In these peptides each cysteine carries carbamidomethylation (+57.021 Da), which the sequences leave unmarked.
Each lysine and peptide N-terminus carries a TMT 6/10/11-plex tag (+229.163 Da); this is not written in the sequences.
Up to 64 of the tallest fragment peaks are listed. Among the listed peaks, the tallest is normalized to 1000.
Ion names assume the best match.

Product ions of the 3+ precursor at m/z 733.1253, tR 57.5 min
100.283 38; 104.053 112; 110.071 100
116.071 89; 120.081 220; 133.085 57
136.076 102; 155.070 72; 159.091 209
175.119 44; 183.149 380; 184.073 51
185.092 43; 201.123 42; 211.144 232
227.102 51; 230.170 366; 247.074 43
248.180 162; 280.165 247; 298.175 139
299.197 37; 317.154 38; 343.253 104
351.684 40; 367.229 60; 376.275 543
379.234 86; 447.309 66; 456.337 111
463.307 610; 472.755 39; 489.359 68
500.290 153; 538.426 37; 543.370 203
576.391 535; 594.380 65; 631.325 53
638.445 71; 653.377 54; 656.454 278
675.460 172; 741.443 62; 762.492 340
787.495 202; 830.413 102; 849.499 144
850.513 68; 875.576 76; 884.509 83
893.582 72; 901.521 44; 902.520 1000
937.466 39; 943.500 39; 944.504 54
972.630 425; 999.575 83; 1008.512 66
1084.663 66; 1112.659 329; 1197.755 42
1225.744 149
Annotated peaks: 376.275 y_1, 463.307 y_2, 576.391 y_3, 675.460 y_4, 762.492 y_5, 875.576 y_6, 972.630 y_7, 343.253 b_1, 456.337 b_2, 543.370 b_3, 656.454 b_4, 787.495 b_5, 902.520 b_6, 999.575 b_7, 1112.659 b_8, 1225.744 b_9, 638.445 b_4-H2O, 884.509 b_6-H2O, 1084.663 a_8, 183.149 int(PL-CO), 201.123 int(LS), 211.144 int(PL), 247.074 int(MD), 280.165 int(PLS-H2O), 298.175 int(PLS), 104.053 immonium M, 230.170 cleaved tag
Best match: LLSLMDPLLPLSVLSK - very high
Modifications: only the fixed ones
Molecular formula: C97[13C]8H183N19[15N]2O26S
Theoretical neutral mass: 2196.3573 Da
Precursor error: -1.5 ppm
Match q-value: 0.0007
Taxon: Homo sapiens
Neutral mass: 2196.354 Da

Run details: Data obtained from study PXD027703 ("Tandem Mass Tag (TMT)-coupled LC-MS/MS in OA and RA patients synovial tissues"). The biological source of the sample is Homo sapiens. Conditions of this sample: run type: fraction series; material: synovial tissue; mixed groups: rheumatoid arthritis pools and osteoarthritis pools; extract: high pH reversed-phase peptide fraction. Enzyme used for proteolysis: trypsin. The spectra come from Q Exactive, and fragmentation was by HCD.